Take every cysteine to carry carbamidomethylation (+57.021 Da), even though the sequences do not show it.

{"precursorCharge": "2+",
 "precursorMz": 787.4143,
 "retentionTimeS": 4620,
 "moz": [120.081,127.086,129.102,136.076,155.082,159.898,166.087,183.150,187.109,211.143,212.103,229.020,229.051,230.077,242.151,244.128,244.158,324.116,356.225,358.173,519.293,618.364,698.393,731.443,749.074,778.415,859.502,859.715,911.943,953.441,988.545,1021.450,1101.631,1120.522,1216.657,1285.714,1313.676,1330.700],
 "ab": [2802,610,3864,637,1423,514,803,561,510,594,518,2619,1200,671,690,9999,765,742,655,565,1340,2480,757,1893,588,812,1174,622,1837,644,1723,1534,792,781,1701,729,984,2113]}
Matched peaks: {"244.128": "y3 +PGA", "358.173": "y4 +N", "356.225": "b3 +KNI", "519.293": "b4 +Y", "618.364": "b5 +V", "731.443": "b6 +L", "859.502": "b7 +Q", "988.545": "b8 +E", "1101.631": "b9 +L", "1216.657": "b10 +D", "1330.700": "b11 +N", "1313.676": "b11-NH3", "778.415": "prec-H2O++", "127.086": "int PG-CO", "155.082": "int PG", "212.103": "int NP", "230.077": "int DN", "242.151": "int LQ", "136.076": "Y immonium"}
Plausible peptides:
* KNIYVLQELDNPGA | almost certain, 99%
Monoisotopic mass: 1572.8148 Da
Error: -0.5 ppm
Share of listed intensity explained: 58%
Cleavages seen: 9 of 13
From protein: X-ray repair cross-complementing protein 6 (XRCC6, P12956)
Position in protein: 100-113
Taxon: Homo sapiens

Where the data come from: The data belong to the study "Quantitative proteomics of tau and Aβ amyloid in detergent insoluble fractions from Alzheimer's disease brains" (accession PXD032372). Sample source (organism): Homo sapiens. Sample conditions: material: frontal cortex; clinical group: Alzheimer's disease. Digestion: Lys-N. Acquisition: HCD on Orbitrap Eclipse.